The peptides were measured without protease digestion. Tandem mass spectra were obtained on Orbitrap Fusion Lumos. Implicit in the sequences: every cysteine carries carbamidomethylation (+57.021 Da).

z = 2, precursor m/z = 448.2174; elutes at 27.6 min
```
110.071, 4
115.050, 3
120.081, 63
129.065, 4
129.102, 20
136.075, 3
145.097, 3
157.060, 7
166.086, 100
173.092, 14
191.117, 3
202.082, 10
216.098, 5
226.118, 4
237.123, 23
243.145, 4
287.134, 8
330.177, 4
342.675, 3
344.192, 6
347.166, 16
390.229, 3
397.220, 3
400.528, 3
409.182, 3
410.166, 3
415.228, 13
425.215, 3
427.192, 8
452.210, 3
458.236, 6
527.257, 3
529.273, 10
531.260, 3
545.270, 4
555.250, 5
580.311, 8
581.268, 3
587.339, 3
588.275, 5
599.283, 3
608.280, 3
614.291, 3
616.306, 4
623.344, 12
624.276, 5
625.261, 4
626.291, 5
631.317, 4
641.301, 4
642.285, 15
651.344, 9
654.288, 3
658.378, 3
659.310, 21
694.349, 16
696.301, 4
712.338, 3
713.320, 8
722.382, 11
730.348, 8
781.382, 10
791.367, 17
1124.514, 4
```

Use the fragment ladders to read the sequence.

Precursor m/z 448.2174 at 2+ works out to 894.420 Da neutral mass.

The y series goes from the C-terminus, and its starting value is water plus a proton (19.018):
y1 166.086: +147.068 = F
y2 237.123: +71.037 = A
y 452.210: +215.087 = a gap, perhaps N + T, or Q + S
y 580.311: +128.101 = K
y 694.349: +114.038 = N
y 781.382: +87.033 = S
From: last y ion; to: whole peptide (MH+); difference: 114.05 = N

Series: b; read from: N-terminus; start: a proton (1.007):
b2 202.082: +201.075 = a gap, perhaps N + S
b 588.275: +386.193 = an unassigned stretch
b 659.310: +71.035 = A
b 730.348: +71.038 = A
(MH+ - H2O) less the final b ion: 147.07 = F

Across the two ladders, b 588.275 to the complement of y 452.210: 144.05 = a gap, perhaps G + S

The steps fix NSNK[144.05 Da]AAF, where a mass stands for residues that they leave open.

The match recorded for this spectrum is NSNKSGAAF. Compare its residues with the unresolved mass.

144.05 = SG (calculated 144.053)
Total: 894.420 Da calculated, 894.420 Da from the precursor.

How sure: 99%
Identified fragments: {"120.081": "imm(F)", "129.065": "GA internal", "166.086": "y1", "202.082": "b2", "216.098": "SGA internal", "237.123": "y2", "243.145": "NK internal", "287.134": "SGAA internal", "330.177": "SNK internal", "344.192": "KSGA internal", "427.192": "b4-NH3", "452.210": "y5", "580.311": "y6", "588.275": "b6", "631.317": "a7", "641.301": "b7-H2O", "642.285": "b7-NH3", "659.310": "b7", "694.349": "y7", "712.338": "b8-H2O", "713.320": "b8-NH3", "730.348": "b8", "781.382": "y8"}